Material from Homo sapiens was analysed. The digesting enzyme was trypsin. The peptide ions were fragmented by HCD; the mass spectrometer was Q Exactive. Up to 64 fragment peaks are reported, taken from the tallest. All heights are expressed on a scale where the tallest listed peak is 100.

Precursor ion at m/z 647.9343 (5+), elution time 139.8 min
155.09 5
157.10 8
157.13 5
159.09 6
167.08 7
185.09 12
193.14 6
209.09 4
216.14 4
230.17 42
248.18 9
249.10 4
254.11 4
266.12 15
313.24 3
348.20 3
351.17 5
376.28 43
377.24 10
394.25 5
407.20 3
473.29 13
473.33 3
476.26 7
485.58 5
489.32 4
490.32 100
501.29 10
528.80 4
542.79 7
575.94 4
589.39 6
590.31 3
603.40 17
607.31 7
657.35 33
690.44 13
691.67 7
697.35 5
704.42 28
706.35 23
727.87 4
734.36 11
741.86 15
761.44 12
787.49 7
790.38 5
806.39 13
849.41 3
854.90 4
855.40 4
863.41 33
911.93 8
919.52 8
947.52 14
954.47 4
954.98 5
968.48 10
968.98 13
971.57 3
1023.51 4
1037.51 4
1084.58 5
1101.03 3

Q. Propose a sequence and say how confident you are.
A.
- (tmt)-FIVDGWHEM(ox)DAENPLHQPSPSLNK(tmt) (90%)

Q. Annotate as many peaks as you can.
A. {"376.28": "y1", "603.40": "y3", "690.44": "y4", "787.49": "y5", "394.25": "y5²⁺", "971.57": "y7", "377.24": "b1", "490.32": "b2", "589.39": "b3", "704.42": "b4", "761.44": "b5", "947.52": "b6", "1084.58": "b7", "542.79": "b7²⁺", "607.31": "b8²⁺", "849.41": "b20³⁺", "473.29": "y2-NH3", "919.52": "a6", "157.10": "internal PS-CO", "167.08": "internal PS-H2O", "185.09": "internal PS", "266.12": "internal HQ", "348.20": "internal PLH", "476.26": "internal PLHQ", "159.09": "immonium W", "230.17": "intact tag"}

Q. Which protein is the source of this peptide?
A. Hydroxyacyl-coenzyme A dehydrogenase, mitochondrial (HADH, Q16836), residues 272 to 295.

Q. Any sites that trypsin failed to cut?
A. There are none.